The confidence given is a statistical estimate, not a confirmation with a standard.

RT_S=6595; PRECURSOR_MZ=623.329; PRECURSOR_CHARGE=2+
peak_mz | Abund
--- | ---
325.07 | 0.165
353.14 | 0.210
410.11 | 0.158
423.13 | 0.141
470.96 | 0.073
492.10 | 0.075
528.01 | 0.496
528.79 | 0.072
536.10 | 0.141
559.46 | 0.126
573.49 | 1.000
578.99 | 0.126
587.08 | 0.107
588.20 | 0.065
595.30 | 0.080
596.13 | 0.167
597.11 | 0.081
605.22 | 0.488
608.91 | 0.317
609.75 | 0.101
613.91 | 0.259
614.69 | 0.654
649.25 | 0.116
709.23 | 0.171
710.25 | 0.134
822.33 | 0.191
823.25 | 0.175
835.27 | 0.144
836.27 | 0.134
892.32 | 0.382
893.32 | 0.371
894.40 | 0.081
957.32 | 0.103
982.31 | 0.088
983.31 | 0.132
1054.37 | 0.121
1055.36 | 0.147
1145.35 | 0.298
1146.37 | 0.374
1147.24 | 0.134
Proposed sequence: (ac)-M(ox)DALELLINR - low, 55%
Neutral mass: 1244.643 Da
Interpreted peaks:
mz,ion
614.69,precursor-H2O^2+
1054.37,b9-NH3
957.32,b8

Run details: Material from Escherichia coli was analysed. Sample details: method: C18 nanoLC, Orbitrap Fusion Lumos, positive mode, DDA CID. Proteins were proteolysed with trypsin. Peptide fragmentation: CID. Low-resolution MS/MS; allow 0.5 m/z on fragment masses.